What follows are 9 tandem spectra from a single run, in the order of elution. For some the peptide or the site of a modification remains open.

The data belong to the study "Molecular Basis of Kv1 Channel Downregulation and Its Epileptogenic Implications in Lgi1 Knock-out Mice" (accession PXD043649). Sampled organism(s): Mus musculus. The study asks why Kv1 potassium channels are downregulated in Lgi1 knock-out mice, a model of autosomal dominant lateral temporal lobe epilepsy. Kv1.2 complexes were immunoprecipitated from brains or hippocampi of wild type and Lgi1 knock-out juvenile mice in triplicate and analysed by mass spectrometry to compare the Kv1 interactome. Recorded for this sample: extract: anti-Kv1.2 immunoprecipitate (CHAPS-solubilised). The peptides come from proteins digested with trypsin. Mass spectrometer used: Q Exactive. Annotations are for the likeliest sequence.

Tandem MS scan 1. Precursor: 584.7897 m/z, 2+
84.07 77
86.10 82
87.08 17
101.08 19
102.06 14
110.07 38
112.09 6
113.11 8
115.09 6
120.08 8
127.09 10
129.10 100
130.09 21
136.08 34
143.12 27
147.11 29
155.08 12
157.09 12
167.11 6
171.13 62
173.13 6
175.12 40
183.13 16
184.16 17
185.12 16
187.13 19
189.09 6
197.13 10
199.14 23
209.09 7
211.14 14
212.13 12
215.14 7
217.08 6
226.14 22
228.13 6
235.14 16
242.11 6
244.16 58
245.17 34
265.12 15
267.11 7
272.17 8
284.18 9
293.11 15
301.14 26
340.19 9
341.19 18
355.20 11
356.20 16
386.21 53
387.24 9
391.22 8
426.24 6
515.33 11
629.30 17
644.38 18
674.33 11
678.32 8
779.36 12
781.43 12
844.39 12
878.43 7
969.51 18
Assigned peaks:
175.12,y1
386.21,y3
629.30,y5
844.39,y7
228.13,b3
143.12,a2
86.10,L/I immonium
112.09,R-NH3 immonium
Matches:
- GLGPSQQDPNR - 0.98
Formula: C47H77N17O18
Theoretical neutral mass: 1167.5632 Da
Explained intensity: 19%

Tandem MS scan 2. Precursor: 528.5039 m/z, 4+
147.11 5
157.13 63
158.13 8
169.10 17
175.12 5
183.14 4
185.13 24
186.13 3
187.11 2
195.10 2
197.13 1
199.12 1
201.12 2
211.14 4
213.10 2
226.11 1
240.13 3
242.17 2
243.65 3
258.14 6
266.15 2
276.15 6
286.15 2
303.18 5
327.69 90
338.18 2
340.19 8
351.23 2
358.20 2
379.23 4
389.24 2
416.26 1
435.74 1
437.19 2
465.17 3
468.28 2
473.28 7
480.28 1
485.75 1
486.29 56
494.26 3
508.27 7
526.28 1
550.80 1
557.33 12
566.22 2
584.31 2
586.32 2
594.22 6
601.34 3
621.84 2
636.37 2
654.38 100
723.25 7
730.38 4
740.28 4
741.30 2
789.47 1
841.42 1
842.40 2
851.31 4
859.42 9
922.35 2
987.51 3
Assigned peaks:
175.12,y1
303.18,y2
416.26,y3
473.28,y4
601.34,y5
730.38,y6
859.42,y7
987.51,y8
494.26,y8(2+)
550.80,y9(2+)
586.32,y10(2+)
621.84,y11(2+)
286.15,y2-NH3
584.31,y5-NH3
841.42,y7-H2O
842.40,y7-NH3
485.75,y8-NH3(2+)
465.17,b4-H2O
594.22,b5-H2O
723.25,b6-H2O
851.31,b7-H2O
922.35,b8-H2O
Matches:
- ETDHEEQAALKEEQGIQR - 0.90
Formula: C86H139N27O35
Theoretical neutral mass: 2109.9927 Da
Explained intensity: 14%

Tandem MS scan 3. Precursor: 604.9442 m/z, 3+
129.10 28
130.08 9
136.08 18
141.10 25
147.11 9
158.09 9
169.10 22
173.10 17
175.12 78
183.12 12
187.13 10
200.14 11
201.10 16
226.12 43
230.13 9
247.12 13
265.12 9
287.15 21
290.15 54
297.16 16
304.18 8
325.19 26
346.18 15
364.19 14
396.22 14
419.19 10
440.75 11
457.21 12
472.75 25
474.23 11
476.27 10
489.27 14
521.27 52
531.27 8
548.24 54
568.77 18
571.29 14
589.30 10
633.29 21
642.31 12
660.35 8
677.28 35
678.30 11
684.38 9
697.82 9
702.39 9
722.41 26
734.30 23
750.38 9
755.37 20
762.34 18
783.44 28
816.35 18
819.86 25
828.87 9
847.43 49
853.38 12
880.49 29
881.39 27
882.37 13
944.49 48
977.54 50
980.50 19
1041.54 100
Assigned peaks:
175.12,y1
290.15,y2
419.19,y3
304.18,b2
548.24,b4
677.28,b5
734.30,b6
881.39,b7
568.77,b9(2+)
633.29,b10(2+)
697.82,b11(2+)
762.34,b12(2+)
819.86,b13(2+)
158.09,y1-NH3
816.35,y6-NH3
287.15,b2-NH3
853.38,a7
Matches:
- FREDEGFVREEEDR - 0.99
Formula: C76H113N23O29
Theoretical neutral mass: 1811.8075 Da
Explained intensity: 32%
Likely co-fragmented peptide: APQVYTIPPPKEQM(+15.99)AK, charge 3, m/z 605.32; its peaks: y1 147.11, b4 396.22, y6 750.38, y7 847.43, y8 944.49, y9 1041.54

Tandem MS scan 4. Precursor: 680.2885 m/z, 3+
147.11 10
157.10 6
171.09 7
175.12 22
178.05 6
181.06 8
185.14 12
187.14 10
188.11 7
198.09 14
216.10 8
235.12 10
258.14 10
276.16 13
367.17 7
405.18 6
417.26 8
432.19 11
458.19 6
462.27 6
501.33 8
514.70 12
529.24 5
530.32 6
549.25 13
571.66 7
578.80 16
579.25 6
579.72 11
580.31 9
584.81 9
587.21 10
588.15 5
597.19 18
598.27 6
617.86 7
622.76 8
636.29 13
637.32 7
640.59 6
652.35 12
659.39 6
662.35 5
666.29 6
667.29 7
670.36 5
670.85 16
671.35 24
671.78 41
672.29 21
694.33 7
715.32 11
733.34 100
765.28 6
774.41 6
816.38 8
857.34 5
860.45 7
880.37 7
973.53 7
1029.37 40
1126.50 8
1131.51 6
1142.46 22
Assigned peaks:
147.11,y1
276.16,y2
549.25,y5
636.29,y6
733.34,y7
367.17,y7(2+)
880.37,y8
598.27,y11(2+)
216.10,b2
258.14,y2-H2O
715.32,y7-H2O
816.38,y8-CH4SO
198.09,b2-H2O
432.19,b4-H2O
529.24,b5-H2O
666.29,b6-H2O
667.29,b6-NH3
1029.37,b9-NH3
514.70,b9-H2O(2+)
1142.46,b10-NH3
235.12,internal PH
458.19,internal PSGSE
Matches:
- QSSFPHC(+57.02)SDLM(+15.99)PSGSEEK - 0.90
Formula: C83H127N23O33S2
Theoretical neutral mass: 2037.8408 Da
Explained intensity: 45%

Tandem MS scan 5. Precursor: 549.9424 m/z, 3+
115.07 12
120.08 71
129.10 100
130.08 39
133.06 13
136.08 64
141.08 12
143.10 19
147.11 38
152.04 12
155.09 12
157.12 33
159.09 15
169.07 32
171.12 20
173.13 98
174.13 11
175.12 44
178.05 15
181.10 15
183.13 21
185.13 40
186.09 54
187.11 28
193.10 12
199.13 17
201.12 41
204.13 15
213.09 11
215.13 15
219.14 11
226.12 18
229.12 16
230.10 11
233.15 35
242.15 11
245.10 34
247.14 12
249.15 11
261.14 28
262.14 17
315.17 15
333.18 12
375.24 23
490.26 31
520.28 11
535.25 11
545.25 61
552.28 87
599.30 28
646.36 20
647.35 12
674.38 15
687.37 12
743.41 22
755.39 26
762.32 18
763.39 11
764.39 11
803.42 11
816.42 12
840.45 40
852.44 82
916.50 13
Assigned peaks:
204.13,y2
333.18,y3
545.25,y5
755.39,y7
852.44,y8
552.28,b4
187.11,y2-NH3
315.17,y3-H2O
535.25,b4-NH3
520.28,internal PPLPD
136.08,Y immonium
Matches:
- KYPYPM(+15.99)PPLPDEGK - 0.90
Formula: C77H114N16O22S
Theoretical neutral mass: 1646.8014 Da
Explained intensity: 24%

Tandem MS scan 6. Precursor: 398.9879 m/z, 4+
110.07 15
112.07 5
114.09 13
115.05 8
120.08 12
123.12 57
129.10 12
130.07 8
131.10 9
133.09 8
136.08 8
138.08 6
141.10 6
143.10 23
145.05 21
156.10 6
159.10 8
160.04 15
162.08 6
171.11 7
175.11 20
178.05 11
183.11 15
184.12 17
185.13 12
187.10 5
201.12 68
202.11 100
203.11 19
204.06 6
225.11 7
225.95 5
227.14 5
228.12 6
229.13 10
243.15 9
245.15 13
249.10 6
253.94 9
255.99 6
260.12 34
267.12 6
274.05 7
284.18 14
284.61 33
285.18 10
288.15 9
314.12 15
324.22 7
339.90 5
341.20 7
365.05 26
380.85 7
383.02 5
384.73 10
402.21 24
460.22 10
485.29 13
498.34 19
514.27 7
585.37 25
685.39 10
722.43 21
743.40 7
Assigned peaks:
284.18,b5(2+)
129.10,y1-H2O
110.07,H immonium
Matches:
- LPSRIHMQLIKEK - 0.60
- none of these - 0.40

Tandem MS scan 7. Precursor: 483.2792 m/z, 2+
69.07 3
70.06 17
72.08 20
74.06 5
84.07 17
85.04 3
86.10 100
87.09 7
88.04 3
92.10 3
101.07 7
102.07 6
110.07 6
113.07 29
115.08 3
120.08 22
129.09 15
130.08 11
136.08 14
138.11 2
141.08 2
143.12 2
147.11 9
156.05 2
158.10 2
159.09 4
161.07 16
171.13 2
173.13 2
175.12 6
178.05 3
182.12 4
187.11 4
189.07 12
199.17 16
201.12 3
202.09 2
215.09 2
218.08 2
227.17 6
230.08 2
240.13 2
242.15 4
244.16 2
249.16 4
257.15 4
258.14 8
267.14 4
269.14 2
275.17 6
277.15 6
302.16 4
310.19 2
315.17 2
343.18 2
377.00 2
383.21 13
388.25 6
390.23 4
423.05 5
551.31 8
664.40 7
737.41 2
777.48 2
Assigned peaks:
147.11,y1
275.17,y2
388.25,y3
551.31,y4
664.40,y5
777.48,y6
189.07,b2
258.14,y2-NH3
161.07,a2
390.23,internal ILY
86.10,L/I immonium
136.08,Y immonium
Matches:
- GMILYLQK - 0.99
Formula: C45H76N10O11S
Theoretical neutral mass: 964.5416 Da
Explained intensity: 39%

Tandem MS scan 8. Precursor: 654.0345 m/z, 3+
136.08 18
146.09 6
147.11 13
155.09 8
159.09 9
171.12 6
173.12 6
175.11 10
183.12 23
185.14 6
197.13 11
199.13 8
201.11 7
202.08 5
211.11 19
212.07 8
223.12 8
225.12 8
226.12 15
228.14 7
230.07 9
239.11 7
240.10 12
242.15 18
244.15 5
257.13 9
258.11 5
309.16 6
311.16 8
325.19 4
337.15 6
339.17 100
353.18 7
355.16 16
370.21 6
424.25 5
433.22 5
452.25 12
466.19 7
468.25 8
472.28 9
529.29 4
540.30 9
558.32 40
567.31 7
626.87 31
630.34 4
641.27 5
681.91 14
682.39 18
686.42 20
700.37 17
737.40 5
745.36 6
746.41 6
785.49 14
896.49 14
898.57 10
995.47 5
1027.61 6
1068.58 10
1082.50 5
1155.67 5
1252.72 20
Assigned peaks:
558.32,y6
686.42,y7
785.49,y8
898.57,y9
1027.61,y10
1155.67,y12
1252.72,y13
626.87,y13(2+)
211.11,b2
339.17,b3
452.25,b4
682.39,y14-NH3(2+)
746.41,y15-NH3(2+)
424.25,a4
226.12,internal QP
242.15,internal QL
355.16,internal PGAE
370.21,internal QLQ
468.25,internal PGAEL
567.31,internal PGAELV
Matches:
- (-17.03)-QVQLQQPGAELVKPGASVK - 0.99
Formula: C87H146N24O27
Theoretical neutral mass: 1959.0789 Da
Explained intensity: 51%

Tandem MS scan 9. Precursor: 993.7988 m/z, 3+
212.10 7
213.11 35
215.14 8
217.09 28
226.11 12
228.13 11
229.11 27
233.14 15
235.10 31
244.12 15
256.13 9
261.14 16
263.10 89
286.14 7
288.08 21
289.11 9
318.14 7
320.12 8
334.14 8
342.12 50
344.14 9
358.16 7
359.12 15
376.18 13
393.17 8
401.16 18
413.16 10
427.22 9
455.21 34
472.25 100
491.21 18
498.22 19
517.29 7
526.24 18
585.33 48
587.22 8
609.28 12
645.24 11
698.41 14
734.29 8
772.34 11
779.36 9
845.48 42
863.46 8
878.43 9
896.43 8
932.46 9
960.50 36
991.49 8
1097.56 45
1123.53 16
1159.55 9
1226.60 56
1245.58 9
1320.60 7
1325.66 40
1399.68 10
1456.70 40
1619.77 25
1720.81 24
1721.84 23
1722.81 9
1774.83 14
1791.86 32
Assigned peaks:
472.25,y4
585.33,y5
698.41,y6
845.48,y7
960.50,y8
1097.56,y9
1226.60,y10
1325.66,y11
1456.70,y12
1619.77,y13
1720.81,y14
1791.86,y15
896.43,y15(2+)
1123.53,y19(2+)
263.10,b2
376.18,b3
491.21,b4
734.29,b7
1774.83,y15-NH3
645.24,b6-H2O
235.10,a2
286.14,internal LDG
288.08,internal DGD
342.12,internal PDE
344.14,internal DLD
359.12,internal DGDA
401.16,internal DLDG
413.16,internal APDE
455.21,internal PDEI
526.24,internal PDEIA
Matches:
- FDLDGDAPDEIATYMVEHDFILPAER - 0.99
Formula: C133H195N31O45S
Theoretical neutral mass: 2978.3644 Da
Explained intensity: 69%